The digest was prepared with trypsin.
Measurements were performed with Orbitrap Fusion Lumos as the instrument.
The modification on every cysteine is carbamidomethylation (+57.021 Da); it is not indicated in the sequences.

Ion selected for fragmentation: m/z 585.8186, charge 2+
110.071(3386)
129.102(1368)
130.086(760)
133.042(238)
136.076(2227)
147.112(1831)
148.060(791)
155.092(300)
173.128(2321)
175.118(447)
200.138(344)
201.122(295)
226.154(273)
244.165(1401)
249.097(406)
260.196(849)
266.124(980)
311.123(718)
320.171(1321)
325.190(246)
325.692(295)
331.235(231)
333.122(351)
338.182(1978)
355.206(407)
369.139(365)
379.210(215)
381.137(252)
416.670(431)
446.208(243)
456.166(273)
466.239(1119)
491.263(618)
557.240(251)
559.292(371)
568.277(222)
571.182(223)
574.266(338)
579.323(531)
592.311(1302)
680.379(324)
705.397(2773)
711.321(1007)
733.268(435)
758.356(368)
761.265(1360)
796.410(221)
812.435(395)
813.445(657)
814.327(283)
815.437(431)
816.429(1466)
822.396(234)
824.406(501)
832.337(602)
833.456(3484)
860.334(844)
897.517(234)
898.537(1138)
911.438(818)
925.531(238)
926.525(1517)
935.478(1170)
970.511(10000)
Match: SIHQLTCALK - 0.99
Modifications: only the fixed ones; Formula: C50H87N15O15S; Calculated monoisotopic mass: 1169.6227 Da; Precursor mass error: -0.0 ppm; Matched intensity: 65%; Bonds covered: 8 of 9; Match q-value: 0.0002; Measured neutral mass: 1169.623 Da; Residues whose order the peaks leave open: S1-I2
Assignments: 110.071 imm H, 129.102 y1-H2O, 130.086 y1-NH3, 133.042 imm C(cam), 147.112 y1, 173.128 a2, 201.122 b2, 260.196 y2, 266.124 internal-HQ, 320.171 b3-H2O, 331.235 y3, 333.122 internal-TCA, 338.182 b3, 379.210 internal-IHQ, 446.208 internal-LTCA, 466.239 b4, 491.263 y4, 579.323 b5, 592.311 y5, 680.379 b6, 705.397 y6, 815.437 y7-H2O, 816.429 y7-NH3, 822.396 b7-H2O, 833.456 y7, 911.438 b8, 970.511 y8